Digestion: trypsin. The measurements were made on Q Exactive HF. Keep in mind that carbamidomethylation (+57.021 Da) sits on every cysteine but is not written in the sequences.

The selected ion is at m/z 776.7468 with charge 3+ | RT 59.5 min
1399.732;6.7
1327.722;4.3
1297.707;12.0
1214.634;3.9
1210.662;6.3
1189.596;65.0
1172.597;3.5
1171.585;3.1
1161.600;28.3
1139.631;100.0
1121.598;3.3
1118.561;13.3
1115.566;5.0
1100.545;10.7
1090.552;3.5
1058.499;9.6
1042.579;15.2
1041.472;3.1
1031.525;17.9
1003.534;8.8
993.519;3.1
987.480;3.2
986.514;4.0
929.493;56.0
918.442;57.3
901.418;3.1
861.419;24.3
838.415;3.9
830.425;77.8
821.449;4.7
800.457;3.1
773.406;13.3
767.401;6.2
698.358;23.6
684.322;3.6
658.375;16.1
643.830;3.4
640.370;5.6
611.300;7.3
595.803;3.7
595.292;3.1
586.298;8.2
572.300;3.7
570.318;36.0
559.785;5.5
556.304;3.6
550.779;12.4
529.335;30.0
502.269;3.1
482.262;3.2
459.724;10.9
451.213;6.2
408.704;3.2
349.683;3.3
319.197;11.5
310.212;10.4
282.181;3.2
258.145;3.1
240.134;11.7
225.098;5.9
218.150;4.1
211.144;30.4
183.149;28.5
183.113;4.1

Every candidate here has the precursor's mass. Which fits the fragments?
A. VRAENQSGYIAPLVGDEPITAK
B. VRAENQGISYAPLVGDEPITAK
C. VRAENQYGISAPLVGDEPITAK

Final answer: C, VRAENQYGISAPLVGDEPITAK. Counting the matched b and y ions gives 19 for A, 19 for B and 23 for C.

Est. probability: 0.99
Ions assigned: y11+ = 1139.631, y8+ = 830.425, b11+ = 1189.596, b8+ = 918.442, y9+ = 929.493, y11++ = 570.318, int. PL = 211.144, y5+ = 529.335, int. PL-CO = 183.149, a11+ = 1161.600, b7+ = 861.419, b6+ = 698.358, b9+ = 1031.525, y6+ = 658.375, y10+ = 1042.579, y7+ = 773.406, b10+ = 1118.561, b10-H2O++ = 550.779, y13+ = 1297.707, int. GIS-H2O = 240.134, y3+ = 319.197, b8++ = 459.724, b10-H2O+ = 1100.545, int. PLV = 310.212, a9+ = 1003.534, b11-H2O++ = 586.298, int. PLVGDE = 611.300, b13+ = 1399.732, y12+ = 1210.662, b8-NH3++ = 451.213, y6-H2O+ = 640.370, b10++ = 559.785, y2+ = 218.150, b11-H2O+ isotope = 1172.597, b12++ = 643.830, b6++ = 349.683, int. APL = 282.181, int. PLVGD = 482.262, b8-NH3+ = 901.418, b11-H2O+ = 1171.585, int. GIS = 258.145
Likely also present: HSLVEADINVLGER, 2+, precursor 776.41. Ions: b2+ = 225.098, y7+ = 800.457, y10+ = 1115.566, y11+ = 1214.634, y12+ = 1327.722